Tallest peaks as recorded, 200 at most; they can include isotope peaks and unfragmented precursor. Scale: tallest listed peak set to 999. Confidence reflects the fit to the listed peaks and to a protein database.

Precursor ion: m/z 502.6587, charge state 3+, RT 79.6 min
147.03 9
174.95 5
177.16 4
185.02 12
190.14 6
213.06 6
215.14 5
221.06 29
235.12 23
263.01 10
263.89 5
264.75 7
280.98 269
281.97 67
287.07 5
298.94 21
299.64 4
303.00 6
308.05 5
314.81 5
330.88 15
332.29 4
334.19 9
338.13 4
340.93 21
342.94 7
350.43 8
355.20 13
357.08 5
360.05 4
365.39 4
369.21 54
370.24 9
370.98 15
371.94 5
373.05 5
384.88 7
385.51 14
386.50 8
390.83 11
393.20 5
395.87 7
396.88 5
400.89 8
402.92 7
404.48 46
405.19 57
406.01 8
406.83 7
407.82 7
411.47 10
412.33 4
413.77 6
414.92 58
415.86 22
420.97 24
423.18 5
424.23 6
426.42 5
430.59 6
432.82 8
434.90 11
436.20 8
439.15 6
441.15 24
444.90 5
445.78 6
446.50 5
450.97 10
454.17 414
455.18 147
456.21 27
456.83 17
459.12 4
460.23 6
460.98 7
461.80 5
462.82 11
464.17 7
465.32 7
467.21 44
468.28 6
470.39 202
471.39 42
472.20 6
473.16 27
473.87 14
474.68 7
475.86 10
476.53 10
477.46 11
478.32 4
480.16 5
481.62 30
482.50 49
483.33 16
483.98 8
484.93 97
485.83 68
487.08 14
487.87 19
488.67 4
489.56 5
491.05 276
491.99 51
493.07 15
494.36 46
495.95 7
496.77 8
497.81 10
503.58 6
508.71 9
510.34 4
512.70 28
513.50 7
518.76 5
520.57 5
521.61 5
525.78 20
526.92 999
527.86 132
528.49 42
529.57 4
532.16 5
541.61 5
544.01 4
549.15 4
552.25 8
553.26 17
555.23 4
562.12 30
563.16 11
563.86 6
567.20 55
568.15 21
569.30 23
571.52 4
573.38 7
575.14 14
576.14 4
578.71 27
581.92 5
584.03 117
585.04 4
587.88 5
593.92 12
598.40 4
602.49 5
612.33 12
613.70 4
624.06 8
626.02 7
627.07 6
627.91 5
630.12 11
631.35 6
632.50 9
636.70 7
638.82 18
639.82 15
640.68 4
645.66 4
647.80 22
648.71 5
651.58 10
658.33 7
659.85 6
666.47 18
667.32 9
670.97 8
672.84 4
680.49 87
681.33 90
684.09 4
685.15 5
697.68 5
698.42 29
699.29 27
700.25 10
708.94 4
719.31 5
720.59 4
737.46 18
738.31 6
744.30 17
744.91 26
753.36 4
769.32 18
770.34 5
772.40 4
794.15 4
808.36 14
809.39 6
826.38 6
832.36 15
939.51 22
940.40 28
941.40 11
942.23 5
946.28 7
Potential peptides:
* RILGLLAAMLPPIK [50%]
* RILGLLAAMLPPLK [50%]
The I/L forms fit the peaks equally well.
Precursor neutral mass: 1504.954 Da
Peak annotations (best match):
* 454.17 = y4
* 698.42 = y6 +ML
* 420.97 = y8++ +AA
* 369.21 = b7++
* 939.51 = b9 +AM
* 470.39 = b9++
* 526.92 = b10++ +L
* 681.33 = y6-NH3
* 680.49 = b13++ or y6-H2O
* 455.18 = y4 isotope

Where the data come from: Digestion: trypsin. Fragmentation = CID. The fragment scans are low resolution (about ±0.5 m/z).